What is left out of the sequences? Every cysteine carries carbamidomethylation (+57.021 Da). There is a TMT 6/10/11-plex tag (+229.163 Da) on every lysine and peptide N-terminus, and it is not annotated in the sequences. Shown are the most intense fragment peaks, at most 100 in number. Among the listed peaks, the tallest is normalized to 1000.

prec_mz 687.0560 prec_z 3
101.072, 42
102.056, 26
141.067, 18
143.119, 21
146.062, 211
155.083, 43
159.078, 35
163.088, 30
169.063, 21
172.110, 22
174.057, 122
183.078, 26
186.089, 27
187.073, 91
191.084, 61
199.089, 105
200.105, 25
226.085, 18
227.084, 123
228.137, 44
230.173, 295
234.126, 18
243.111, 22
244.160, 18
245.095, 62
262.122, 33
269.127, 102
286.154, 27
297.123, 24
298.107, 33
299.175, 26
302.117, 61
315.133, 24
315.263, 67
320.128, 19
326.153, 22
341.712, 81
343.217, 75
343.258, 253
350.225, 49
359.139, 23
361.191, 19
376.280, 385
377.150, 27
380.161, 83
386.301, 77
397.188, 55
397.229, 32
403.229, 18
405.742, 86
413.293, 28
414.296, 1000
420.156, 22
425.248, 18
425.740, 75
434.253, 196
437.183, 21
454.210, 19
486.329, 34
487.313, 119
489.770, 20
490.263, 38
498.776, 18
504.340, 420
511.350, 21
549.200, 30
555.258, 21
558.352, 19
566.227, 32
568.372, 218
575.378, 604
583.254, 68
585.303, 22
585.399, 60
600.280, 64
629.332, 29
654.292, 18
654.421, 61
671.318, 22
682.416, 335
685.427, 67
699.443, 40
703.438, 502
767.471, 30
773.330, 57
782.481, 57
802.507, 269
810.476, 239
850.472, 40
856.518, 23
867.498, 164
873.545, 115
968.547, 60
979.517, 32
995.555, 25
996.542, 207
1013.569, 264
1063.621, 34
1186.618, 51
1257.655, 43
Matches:
1) LAPGNQGEW[Trp->Kynurenin]AVQAQK 90%
PTMs: oxidation to kynurenine on W9; Calculated monoisotopic mass: 2058.1264 Da; Bonds covered: 14 of 14; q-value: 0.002; Precursor neutral mass: 2058.146 Da; Order not shown by the fragments: none
Peak labels: {"b2": 414.296, "y3": 575.378, "y4": 703.438, "y2": 504.340, "y1": 376.280, "b5": 682.416, "tag ion": 230.173, "y5": 802.507, "b1": 343.258, "b6": 810.476, "b4": 568.372, "b8": 996.542, "b7": 867.498, "y2-NH3": 487.313, "y6": 873.545, "int(PGN)": 269.127, "int(GE)": 187.073, "a2": 386.301, "int(PGNQGE)": 583.254, "a1": 315.263, "y4-H2O": 685.427, "int(EW[Trp->Kynurenin]-H2O)": 302.117, "a5": 654.421, "a8": 968.547, "a6": 782.481, "int(PGNQ)": 397.188, "b9": 1186.618, "int(VQ)": 228.137, "int(PG)": 155.083, "b10": 1257.655, "Q immonium": 101.072, "b7-NH3": 850.472, "int(GE-CO)": 159.078, "y7": 1063.621, "y2-H2O": 486.329, "int(W[Trp->Kynurenin]A)": 262.122, "b8-NH3": 979.517, "int(GEW[Trp->Kynurenin])": 377.150, "int(QG)": 186.089, "E immonium": 102.056, "int(AVQ)": 299.175, "int(QA)": 200.105, "int(QGE)": 315.133, "int(QGE-H2O)": 297.123, "int(GEW[Trp->Kynurenin]-H2O)": 359.139, "y6-NH3": 856.518, "int(NQ)": 243.111, "int(QA-CO)": 172.110, "b3": 511.350, "int(GE-H2O)": 169.063, "int(W[Trp->Kynurenin]AV)": 361.191, "int(PGNQG)": 454.210, "y3-NH3": 558.352, "int(EW[Trp->Kynurenin])": 320.128, "y2-NH3++": 244.160, "int(W[Trp->Kynurenin]A-CO)": 234.126}

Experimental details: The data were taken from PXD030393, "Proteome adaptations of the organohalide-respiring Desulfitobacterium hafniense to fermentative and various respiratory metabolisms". The biological material was derived from Desulfitobacterium hafniense DCB-2. Sample details: strain: DCB-2; material: cells; extract: OFF-Gel peptide fraction; fraction: 04. The digest was prepared with trypsin. Fragmentation: HCD; instrument: Orbitrap Fusion Lumos.